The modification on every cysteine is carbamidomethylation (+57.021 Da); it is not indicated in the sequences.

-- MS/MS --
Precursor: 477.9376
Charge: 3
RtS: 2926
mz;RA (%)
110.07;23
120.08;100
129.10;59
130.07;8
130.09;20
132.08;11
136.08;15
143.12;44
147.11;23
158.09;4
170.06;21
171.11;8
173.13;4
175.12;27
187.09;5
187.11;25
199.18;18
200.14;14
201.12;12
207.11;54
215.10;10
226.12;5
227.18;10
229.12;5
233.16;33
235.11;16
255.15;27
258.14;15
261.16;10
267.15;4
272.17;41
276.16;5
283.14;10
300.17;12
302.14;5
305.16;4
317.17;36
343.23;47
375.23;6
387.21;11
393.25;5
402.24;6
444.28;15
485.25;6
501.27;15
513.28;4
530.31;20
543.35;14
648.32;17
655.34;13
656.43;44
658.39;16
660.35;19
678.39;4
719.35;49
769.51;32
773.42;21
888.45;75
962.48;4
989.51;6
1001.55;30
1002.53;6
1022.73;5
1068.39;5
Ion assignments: 175.12 y1 +R, 402.24 y3 +NL, 530.31 y4 +Q, 658.39 y5 +K, 773.42 y6 +D, 387.21 y6^2+, 888.45 y7 +D, 1001.55 y8 +I, 501.27 y8^2+, 171.11 b2 +GL, 158.09 y1-NH3, 513.28 y4-NH3, 300.17 b3-H2O, 143.12 a2, 120.08 imm. F
Sequences that fit:
  GLFIIDDKQNLR, probability 0.99
Modifications: none; Elemental formula: C64H106N18O19; Calculated monoisotopic mass: 1430.7882 Da; Mass error: +2.0 ppm; Explained intensity: 32%; Bonds covered: 8 of 11; Protein: thioredoxin-dependent peroxiredoxin (LOC409954, A0A7M7G8Z8); Protein's organism: Apis mellifera; Neutral mass: 1430.791 Da; Order not fixed by the main ion series: G1-L2, F3-I4, N10-L11

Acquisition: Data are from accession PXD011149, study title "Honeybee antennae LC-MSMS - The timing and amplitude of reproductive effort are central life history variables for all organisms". Taxon: Apis mellifera. Peptides were produced with trypsin as the protease. The spectra were recorded on Q Exactive.